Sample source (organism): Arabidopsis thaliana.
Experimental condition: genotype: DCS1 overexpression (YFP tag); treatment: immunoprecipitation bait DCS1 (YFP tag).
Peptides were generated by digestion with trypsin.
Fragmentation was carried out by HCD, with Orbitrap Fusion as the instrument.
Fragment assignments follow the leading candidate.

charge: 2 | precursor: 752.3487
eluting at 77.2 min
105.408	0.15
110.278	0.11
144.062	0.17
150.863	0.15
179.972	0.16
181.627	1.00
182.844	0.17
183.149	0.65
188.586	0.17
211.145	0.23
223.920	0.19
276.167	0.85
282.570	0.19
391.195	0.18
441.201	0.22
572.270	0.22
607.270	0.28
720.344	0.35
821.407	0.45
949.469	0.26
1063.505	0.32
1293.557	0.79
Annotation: y2 276.167 | y3 391.195 | y5 607.270 | y7 821.407 | y8 949.469 | y9 1063.505 | y11 1293.557 | b2 211.145 | b4 441.201 | a2 183.149
Ranked matches: {"PLDDNQTITDDTR": "high"}
Modified residues: none; Formula: C60H98N18O27; Theoretical neutral mass: 1502.6849 Da; Mass error: -1.4 ppm; Matched intensity: 58%; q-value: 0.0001; Protein: Phosphoglycerate kinase 1, chloroplastic (PGK1, Q9LD57); Position in protein: 104-116; Species: Arabidopsis thaliana; Neutral mass: 1502.683 Da